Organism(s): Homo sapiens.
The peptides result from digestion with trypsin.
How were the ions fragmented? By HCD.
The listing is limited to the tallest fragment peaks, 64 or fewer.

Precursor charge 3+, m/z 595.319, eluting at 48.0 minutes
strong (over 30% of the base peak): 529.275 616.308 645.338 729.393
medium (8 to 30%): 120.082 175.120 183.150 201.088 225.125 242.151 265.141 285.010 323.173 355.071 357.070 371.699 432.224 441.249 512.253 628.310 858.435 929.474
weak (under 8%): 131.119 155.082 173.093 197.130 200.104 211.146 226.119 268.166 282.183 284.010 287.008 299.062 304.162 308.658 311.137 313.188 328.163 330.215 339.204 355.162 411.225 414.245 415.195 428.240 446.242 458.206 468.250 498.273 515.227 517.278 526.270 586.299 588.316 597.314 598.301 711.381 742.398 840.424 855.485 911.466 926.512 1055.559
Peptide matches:
1. IQAQFGPLAQ[+0.9840]LSPQER	near certain
PTMs: deamidation on Q10; Calculated monoisotopic mass: 1782.9264 Da; Matched intensity: 78%; Order not fixed by the main ion series: I1-Q2
Fragment ions: 120.082 = F immonium; 155.082 = int GP; 173.093 = int AQ[+0.9840]-CO; 175.120 = y1; 183.150 = int PL-CO; 200.104 = int QA; 201.088 = int AQ[+0.9840]; 211.146 = int PL; 225.125 = b2-NH3; 226.119 = int PQ; 242.151 = b2; 265.141 = y4^2; 268.166 = int GPL; 282.183 = int PLA; 304.162 = y2; 308.658 = y5^2; 313.188 = b3; 328.163 = int QAQ; 339.204 = int GPLA; 355.162 = int PQE; 411.225 = int PLAQ[+0.9840]; 415.195 = y3-NH3; 432.224 = y3; 441.249 = b4; 512.253 = y4-NH3; 529.275 = y4; 588.316 = b5; 598.301 = y5-H2O; 616.308 = y5; 628.310 = b6-NH3; 645.338 = b6; 711.381 = y6-H2O; 729.393 = y6; 742.398 = b7; 840.424 = y7-H2O; 858.435 = y7; 911.466 = y8-H2O; 926.512 = b9; 929.474 = y8; 1055.559 = b10